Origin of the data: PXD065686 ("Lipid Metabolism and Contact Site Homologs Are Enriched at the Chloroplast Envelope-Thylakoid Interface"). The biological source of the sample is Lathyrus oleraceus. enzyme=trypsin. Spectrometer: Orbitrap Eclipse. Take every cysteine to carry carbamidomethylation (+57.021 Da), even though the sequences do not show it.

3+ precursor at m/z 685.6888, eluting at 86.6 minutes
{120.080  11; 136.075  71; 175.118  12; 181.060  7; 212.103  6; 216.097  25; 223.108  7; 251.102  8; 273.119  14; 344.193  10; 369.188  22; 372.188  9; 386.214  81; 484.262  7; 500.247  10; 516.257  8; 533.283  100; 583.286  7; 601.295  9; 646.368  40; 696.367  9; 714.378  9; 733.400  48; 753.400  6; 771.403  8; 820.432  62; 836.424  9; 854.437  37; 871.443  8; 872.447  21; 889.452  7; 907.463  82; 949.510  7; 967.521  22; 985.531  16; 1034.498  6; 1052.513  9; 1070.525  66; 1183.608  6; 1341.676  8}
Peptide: SQGVQTLGTIYSSSLFPNR
Confidence in the match: 99%
Next best: none
Mods: none
Monoisotopic mass: 2054.0433 Da
Mass error: +0.6 ppm
Explained intensity: 94%
Bond coverage: 16 of 18
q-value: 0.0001
Protein match: Protoporphyrinogen oxidase (KIW84_064321, A0A9D5A5Z7)
Residues: 405-423
Taxon: Pisum sativum
Precursor neutral mass: 2054.045 Da
Fragment matches: {"120.080": "imm. F", "136.075": "imm. Y", "175.118": "y1", "212.103": "int. PN", "216.097": "b2", "223.108": "int. YS-CO", "251.102": "int. YS", "273.119": "b3", "344.193": "a4", "369.188": "y3-NH3", "372.188": "b4", "386.214": "y3", "500.247": "b5", "516.257": "y4-NH3", "533.283": "y4", "583.286": "b6-H2O", "601.295": "b6", "646.368": "y5", "696.367": "b7-H2O", "714.378": "b7", "733.400": "y6", "771.403": "b8", "820.432": "y7", "854.437": "b9-H2O", "872.447": "b9", "889.452": "y8-H2O", "907.463": "y8", "967.521": "b10-H2O", "985.531": "b10", "1052.513": "y9-H2O", "1070.525": "y9", "1183.608": "y10", "1341.676": "y12"}